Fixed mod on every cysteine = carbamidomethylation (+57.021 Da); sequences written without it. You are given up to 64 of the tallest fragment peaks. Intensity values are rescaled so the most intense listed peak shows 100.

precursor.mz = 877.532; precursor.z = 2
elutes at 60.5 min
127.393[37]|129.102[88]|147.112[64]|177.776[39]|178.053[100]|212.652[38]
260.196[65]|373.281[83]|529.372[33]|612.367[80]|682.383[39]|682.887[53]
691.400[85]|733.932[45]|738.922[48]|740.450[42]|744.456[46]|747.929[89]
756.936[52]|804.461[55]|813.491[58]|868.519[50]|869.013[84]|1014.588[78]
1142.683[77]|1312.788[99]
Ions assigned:
147.112	y1
260.196	y2
373.281	y3
744.456	y7
1014.588	y10
1142.683	y11
1312.788	y13
756.936	y15++
813.491	y16++
612.367	b6
740.450	b7
691.400	b14++
747.929	b15++
804.461	b16++
129.102	y1-H2O
682.383	b14-H2O++
682.887	b14-NH3++
738.922	b15-H2O++
868.519	precursor-H2O++
869.013	precursor-NH3++
What it could be:
1. KLAEGIKNGVGNSILIK, probability 0.99
Modified residues: none
Formula: C78H140N22O23
Explained intensity: 82%
Bonds covered: 9 of 16
Source protein: Enolase (eno, A0ABN3ZFQ3)
Protein's organism: Bacillus atrophaeus
Residues whose order the peaks leave open: A3-E4, G5-I6, N8-V10, G11-I14

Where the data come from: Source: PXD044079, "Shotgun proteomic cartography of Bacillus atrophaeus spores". In terms of species, the sample is from Bacillus atrophaeus ATCC 9372. Proteolytic enzyme: trypsin. Analysis was carried out on Q Exactive HF.